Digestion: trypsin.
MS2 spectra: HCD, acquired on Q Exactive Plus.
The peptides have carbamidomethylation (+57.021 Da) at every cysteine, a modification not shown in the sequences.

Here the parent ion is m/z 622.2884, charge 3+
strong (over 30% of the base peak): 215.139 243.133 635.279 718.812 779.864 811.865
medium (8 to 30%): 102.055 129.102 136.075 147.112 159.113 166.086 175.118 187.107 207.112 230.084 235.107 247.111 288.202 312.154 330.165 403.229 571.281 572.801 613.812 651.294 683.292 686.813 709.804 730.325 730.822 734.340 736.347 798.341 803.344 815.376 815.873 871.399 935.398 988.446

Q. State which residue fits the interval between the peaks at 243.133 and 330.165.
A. For a gap of 87.032, the match is serine (S), with residue mass 87.032.

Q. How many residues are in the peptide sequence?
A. The peptide is 16 residues long.

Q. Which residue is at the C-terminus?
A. Arginine, symbol R.

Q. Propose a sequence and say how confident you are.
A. LESVASSQQHYPESM[Oxidation]R (0.99)

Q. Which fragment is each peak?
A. 102.055 Imm-E | 136.075 Imm-Y | 159.113 int SV-CO | 175.118 y1 | 187.107 int SV | 215.139 a2 | 243.133 b2 | 312.154 b3-H2O | 330.165 b3 | 571.281 y5-CH4SO | 635.279 y5 | 651.294 y11-CH4SO++ | 683.292 y11++ | 686.813 y12-CH4SO++ | 709.804 y12-H2O++ | 718.812 y12++ | 734.340 y6-CH4SO | 779.864 y14-CH4SO++ | 798.341 y6 | 803.344 y14-NH3++ | 811.865 y14++ | 871.399 y7-CH4SO | 935.398 y7

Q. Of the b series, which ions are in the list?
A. b2 and b3.

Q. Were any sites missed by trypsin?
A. The peptide contains none.